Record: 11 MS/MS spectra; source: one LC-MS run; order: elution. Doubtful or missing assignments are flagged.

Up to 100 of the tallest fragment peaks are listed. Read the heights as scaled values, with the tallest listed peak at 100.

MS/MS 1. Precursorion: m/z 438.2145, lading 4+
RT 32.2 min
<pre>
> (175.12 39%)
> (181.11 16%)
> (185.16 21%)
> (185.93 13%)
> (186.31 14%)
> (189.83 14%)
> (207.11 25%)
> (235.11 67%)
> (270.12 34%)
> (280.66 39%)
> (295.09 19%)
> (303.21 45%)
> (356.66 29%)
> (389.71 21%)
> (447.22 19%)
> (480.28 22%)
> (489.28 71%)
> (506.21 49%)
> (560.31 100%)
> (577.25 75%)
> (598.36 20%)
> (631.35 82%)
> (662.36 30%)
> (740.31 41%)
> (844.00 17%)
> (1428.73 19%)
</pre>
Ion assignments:
y1+ 175.12
internal-AY-CO 207.11
internal-AY 235.11
y5++ 280.66
y2+ 303.21
y7++ 389.71
y8++ 447.22
y4+ 489.28
b4-H2O+ 506.21
y5+ 560.31
b5-H2O+ 577.25
y6+ 631.35
b6-H2O+ 740.31
Ranked matches: {"EWAHAYVDFAAGEKR": 0.99}
Modifications: none
Taxon: Mycolicibacterium smegmatis
Precursor neutral mass: 1748.829 Da
Stretches of unproven order: E1-V7, G12-E13

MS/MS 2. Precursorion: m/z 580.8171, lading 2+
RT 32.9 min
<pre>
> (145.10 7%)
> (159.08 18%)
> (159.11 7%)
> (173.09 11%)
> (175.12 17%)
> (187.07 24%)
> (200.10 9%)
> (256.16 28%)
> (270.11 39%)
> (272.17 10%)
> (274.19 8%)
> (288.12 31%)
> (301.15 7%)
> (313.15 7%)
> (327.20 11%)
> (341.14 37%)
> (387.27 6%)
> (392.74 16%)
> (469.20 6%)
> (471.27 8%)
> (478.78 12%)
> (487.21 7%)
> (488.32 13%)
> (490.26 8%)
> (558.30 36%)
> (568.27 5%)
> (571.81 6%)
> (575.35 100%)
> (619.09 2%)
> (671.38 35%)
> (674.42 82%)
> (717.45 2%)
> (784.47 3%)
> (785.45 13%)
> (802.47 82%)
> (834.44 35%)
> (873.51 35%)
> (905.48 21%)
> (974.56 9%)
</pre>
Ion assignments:
internal-AT-CO 145.10
a2+ 159.08
internal-AT 173.09
y1+ 175.12
b2+ 187.07
internal-AQ 200.10
b3-H2O+ 270.11
y2+ 274.19
b3+ 288.12
internal-TAQ 301.15
b4-H2O+ 341.14
y3+ 387.27
y7-H2O++ 392.74
b5-H2O+ 469.20
y9-H2O++ 478.78
b5+ 487.21
y4+ 488.32
b6-H2O+ 568.27
p-H2O++ 571.81
y5+ 575.35
y6+ 674.42
y7-H2O+ 784.47
y7-NH3+ 785.45
y7+ 802.47
y8+ 873.51
y9+ 974.56
Ranked matches: {"DATAQVSTLVR": 0.99}
Modifications: none
Taxon: Mycolicibacterium smegmatis
Precursor neutral mass: 1159.620 Da
Stretches of unproven order: D1-A2

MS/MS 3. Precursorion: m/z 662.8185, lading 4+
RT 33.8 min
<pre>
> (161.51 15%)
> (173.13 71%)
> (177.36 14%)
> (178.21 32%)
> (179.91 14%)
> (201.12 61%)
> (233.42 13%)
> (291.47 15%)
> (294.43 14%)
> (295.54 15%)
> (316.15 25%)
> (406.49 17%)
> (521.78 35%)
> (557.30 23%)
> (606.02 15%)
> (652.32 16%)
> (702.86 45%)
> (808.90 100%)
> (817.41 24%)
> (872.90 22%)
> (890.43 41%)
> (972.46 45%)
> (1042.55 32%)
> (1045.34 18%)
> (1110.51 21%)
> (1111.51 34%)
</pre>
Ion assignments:
a2+ 173.13
b2+ 201.12
b3+ 316.15
y12++ 702.86
y14++ 808.90
y15++ 890.43
y19++ 1110.51
b10-H2O+ 1111.51
Ranked matches: {"TVDIGGYYYPDPEKTSEVM(ox)RPSK": 0.90}
Modifications: oxidation on M19
Taxon: Mycolicibacterium smegmatis
Precursor neutral mass: 2647.245 Da
Stretches of unproven order: T1-V2, G5-Y8, P10-D11, P12-K23

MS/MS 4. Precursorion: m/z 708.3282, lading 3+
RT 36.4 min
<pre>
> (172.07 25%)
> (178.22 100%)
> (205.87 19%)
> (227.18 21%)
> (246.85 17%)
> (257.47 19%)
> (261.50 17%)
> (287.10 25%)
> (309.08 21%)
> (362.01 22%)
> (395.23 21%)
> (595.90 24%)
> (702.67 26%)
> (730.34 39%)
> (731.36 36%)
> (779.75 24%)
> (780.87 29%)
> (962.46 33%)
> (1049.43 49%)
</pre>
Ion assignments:
b2+ 172.07
b3+ 287.10
y13++ 730.34
y14++ 780.87
y9+ 1049.43
Ranked matches: {"NGDYITPTIVGTGEHDYDR": 0.90}
Modifications: none
Taxon: Mycolicibacterium smegmatis
Precursor neutral mass: 2121.963 Da
Stretches of unproven order: N1-G2, Y4-I5, P7-V10, G11-R19

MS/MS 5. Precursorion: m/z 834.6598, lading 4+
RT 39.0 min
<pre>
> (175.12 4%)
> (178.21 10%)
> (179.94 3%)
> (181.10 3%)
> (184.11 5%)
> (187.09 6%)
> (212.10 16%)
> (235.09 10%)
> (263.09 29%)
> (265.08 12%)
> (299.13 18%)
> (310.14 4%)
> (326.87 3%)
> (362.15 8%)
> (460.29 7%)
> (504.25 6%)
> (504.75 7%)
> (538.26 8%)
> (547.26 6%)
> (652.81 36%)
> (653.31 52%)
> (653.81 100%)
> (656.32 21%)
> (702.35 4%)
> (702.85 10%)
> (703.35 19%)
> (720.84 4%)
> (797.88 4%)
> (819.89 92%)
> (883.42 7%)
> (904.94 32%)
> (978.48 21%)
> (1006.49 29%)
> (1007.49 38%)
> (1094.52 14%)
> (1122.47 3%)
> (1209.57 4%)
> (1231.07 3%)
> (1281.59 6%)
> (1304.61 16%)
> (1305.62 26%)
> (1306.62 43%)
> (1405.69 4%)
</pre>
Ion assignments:
y1+ 175.12
y12++ 656.32
y13++ 720.84
y15++ 819.89
b8+ 883.42
y17++ 904.94
y18++ 978.48
b12+ 1281.59
Ranked matches: {"VTLSSEHEPATEVFGLPTEPGQATPQGDERR": 0.90}
Modifications: none
Taxon: Mycolicibacterium smegmatis
Precursor neutral mass: 3334.610 Da
Stretches of unproven order: V1-E8, P9-E12, G15-L16, P17-T18, P20-R30
Apparently also in the isolation window: MMVPNSPGGGYDLTAR/2 at m/z 833.39, with b2+ 263.09, b3+ 362.15, y4+ 460.29, y10+ 1006.49, y13+ 1304.61

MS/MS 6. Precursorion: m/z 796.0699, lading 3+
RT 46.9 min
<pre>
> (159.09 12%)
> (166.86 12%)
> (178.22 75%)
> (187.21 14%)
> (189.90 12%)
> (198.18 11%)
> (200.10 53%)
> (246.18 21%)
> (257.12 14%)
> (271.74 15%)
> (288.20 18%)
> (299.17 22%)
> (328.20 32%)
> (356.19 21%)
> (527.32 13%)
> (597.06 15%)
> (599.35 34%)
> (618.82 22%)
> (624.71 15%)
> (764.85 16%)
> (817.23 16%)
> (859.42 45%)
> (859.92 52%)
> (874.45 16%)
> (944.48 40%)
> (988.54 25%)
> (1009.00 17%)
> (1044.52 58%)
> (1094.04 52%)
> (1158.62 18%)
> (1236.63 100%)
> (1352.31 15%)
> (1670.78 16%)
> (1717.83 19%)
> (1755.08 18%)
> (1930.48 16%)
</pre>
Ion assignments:
imm(W) 159.09
b2+ 200.10
y2+ 246.18
b3+ 299.17
y15++ 859.42
y15++ iso1 859.92
y17++ 944.48
y18++ 1009.00
y19++ 1044.52
y20++ 1094.04
y15+ 1717.83
Ranked matches: {"AQVAEAVPEASVDRLTSWDDVK": 0.90}
Modifications: none
Taxon: Mycolicibacterium smegmatis
Precursor neutral mass: 2385.188 Da
Stretches of unproven order: A1-Q2, A6-V7, P8-D20, V21-K22

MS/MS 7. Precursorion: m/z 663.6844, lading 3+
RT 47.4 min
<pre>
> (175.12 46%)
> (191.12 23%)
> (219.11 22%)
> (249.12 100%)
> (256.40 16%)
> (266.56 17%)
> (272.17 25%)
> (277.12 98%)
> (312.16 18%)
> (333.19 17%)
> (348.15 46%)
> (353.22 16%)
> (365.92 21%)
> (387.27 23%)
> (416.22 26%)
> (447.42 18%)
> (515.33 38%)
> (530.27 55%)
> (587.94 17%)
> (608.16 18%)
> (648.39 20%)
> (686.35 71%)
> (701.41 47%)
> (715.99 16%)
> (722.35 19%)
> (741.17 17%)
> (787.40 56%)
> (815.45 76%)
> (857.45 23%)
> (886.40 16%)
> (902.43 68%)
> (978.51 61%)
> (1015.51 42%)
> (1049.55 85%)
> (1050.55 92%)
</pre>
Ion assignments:
y1+ 175.12
a2+ 191.12
b2+ 219.11
y2+ 272.17
y4+ 416.22
y5+ 530.27
y7+ 686.35
y8+ 787.40
b10-H2O+ 857.45
y9+ 902.43
y10+ 1015.51
Ranked matches: {"FATGAGVTVAVIDTGVNGSPR": 0.90}
Modifications: none
Taxon: Mycolicibacterium smegmatis
Precursor neutral mass: 1988.031 Da
Stretches of unproven order: F1-A2, T3-V11, G15-V16, G18-S19
Apparently also in the isolation window: FEAYNWQVIR/2 at m/z 663.33, with b2+ 277.12, b3+ 348.15, y3+ 387.27, y4+ 515.33, y5+ 701.41, y6+ 815.45, y7+ 978.51, y8+ 1049.55

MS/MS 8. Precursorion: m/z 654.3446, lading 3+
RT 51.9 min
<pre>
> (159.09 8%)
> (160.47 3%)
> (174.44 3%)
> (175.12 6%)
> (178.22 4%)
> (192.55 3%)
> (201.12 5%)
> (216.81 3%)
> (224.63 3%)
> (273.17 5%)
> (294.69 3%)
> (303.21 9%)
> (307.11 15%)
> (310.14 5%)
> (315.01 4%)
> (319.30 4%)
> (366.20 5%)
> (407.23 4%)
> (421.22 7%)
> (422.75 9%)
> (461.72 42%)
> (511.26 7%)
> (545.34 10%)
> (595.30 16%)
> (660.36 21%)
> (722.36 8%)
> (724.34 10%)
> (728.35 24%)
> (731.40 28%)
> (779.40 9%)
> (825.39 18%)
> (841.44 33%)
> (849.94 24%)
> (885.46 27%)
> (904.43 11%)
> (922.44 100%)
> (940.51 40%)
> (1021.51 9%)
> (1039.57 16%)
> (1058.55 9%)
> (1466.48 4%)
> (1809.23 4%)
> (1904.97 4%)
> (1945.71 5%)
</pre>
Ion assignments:
y1+ 175.12
b8++ 421.22
y8++ 461.72
y9++ 511.26
y5+ 595.30
y6+ 724.34
b7+ 728.35
y7+ 825.39
b8+ 841.44
y8-H2O+ 904.43
y8+ 922.44
b9+ 940.51
y9+ 1021.51
b10+ 1039.57
Ranked matches: {"KQDIGADLVVPTEFMAAR": 0.90}
Modifications: none
Taxon: Mycolicibacterium smegmatis
Precursor neutral mass: 1960.012 Da
Stretches of unproven order: K1-D7, F14-A17

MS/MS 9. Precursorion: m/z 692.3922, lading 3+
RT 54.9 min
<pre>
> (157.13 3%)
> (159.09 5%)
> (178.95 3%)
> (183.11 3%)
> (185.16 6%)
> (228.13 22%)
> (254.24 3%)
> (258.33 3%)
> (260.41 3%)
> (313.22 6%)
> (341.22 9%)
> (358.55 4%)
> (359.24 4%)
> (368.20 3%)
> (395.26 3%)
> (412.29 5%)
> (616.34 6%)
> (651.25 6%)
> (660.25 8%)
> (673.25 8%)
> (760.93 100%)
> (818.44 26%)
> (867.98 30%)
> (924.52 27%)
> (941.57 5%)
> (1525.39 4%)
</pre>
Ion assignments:
b3+ 228.13
a4+ 313.22
b4+ 341.22
y3+ 359.24
internal-PNR 368.20
y5+ 616.34
y13++ 760.93
y14++ 818.44
y15++ 867.98
y16++ 924.52
y8+ 941.57
Ranked matches: {"AGVLVDPNRPDLLVQEALR": 0.90}
Modifications: none
Precursor neutral mass: 2074.155 Da
Stretches of unproven order: A1-V3, P7-D11, L12-V14, Q15-E16, A17-R19

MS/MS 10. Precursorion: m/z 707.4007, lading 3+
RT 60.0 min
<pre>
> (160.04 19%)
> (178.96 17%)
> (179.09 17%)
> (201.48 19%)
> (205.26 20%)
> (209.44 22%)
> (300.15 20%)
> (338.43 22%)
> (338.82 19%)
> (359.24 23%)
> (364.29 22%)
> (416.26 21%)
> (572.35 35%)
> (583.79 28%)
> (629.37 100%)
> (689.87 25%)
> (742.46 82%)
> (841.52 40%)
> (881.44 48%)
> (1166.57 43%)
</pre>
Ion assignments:
internal-GEL 300.15
y3+ 359.24
y4+ 416.26
y6+ 572.35
b12++ 583.79
y7+ 629.37
b14++ 689.87
y8+ 742.46
y9+ 841.52
b9+ 881.44
b12+ 1166.57
Ranked matches: {"DGRPVAVGEVGELVIGGVGLAR": 0.90}
Modifications: none
Taxon: Mycolicibacterium smegmatis
Precursor neutral mass: 2119.180 Da
Stretches of unproven order: D1-E9, V10-E12, G17-V18, L20-R22

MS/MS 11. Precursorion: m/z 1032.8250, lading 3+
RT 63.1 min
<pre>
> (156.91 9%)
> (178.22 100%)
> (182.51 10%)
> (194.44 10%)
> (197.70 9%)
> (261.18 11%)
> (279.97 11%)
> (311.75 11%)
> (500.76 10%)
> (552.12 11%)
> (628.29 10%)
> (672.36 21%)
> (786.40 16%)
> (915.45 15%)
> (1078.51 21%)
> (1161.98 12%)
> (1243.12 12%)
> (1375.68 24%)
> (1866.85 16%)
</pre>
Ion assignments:
y6+ 672.36
y7+ 786.40
y8+ 915.45
y9+ 1078.51
y12+ 1375.68
Ranked matches: {"YGQGVGNYLATGTYFEPSLYENPTIEGR": 0.60}
Precursor neutral mass: 3095.453 Da

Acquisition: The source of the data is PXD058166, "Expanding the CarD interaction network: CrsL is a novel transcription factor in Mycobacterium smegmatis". Organism(s): Mycolicibacterium smegmatis. Anti-FLAG M2 resin immunoprecipitation from lysates, elution with 3x FLAG peptide, tryptic digestion; nanoLC on Acclaim PepMap100 50 cm column coupled to Orbitrap Fusion Lumos, label-free. Conditions of this sample: material: cells; genotype: wild type (untagged); time: stationary phase (24 h); medium: Middlebrook 7H9 with 0.2% glycerol and 0.05% Tween 80; extract: anti-FLAG immunoprecipitation eluate. enzyme=trypsin. MS2 spectra: HCD, acquired on Orbitrap Fusion Lumos.